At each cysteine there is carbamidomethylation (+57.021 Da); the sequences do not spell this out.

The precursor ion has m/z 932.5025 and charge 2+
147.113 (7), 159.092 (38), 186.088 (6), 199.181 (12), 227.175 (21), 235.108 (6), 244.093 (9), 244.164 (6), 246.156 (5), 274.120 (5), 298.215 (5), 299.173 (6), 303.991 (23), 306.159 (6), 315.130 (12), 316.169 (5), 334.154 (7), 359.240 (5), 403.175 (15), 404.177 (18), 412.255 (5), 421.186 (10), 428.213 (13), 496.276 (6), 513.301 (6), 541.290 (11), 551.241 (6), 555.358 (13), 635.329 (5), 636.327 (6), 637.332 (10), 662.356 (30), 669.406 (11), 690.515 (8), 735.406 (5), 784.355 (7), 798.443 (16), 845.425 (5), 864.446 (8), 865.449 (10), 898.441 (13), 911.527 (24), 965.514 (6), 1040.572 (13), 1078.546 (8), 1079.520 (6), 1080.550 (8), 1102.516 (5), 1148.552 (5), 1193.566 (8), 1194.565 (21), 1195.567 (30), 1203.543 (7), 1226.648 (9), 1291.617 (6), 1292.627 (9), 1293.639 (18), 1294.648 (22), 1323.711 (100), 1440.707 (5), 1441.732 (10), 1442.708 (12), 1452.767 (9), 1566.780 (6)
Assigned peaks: Imm-W = 159.092, internal AN = 186.088, a2 = 199.181, b2 = 227.175, internal NE = 244.093, y2 = 246.156, b3 = 298.215, internal LAN = 299.173, internal ANE = 315.130, y3 = 359.240, b4 = 412.255, internal LANE = 428.213, a5 = 513.301, b5 = 541.290, y5 = 555.358, y11++ = 662.356, y6 = 669.406, y7 = 798.443, y8 = 911.527, y9 = 1040.572, y10 = 1226.648, b11-H2O = 1291.617, b11-NH3 = 1292.627, y11 = 1323.711, y12 = 1452.767, y13 = 1566.780
Potential peptides:
1) ILANEPWELENPVLAR	0.99
PTMs: none
Matched intensity: 52%
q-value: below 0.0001
Neutral mass: 1862.990 Da
Residues whose order the peaks leave open: P12-V13, A15-R16

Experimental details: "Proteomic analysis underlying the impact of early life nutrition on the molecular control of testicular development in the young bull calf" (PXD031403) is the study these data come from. Species sampled: Bos taurus. Recorded for this sample: material: testes parenchyma. Digested with trypsin. These are HCD spectra acquired on Q Exactive.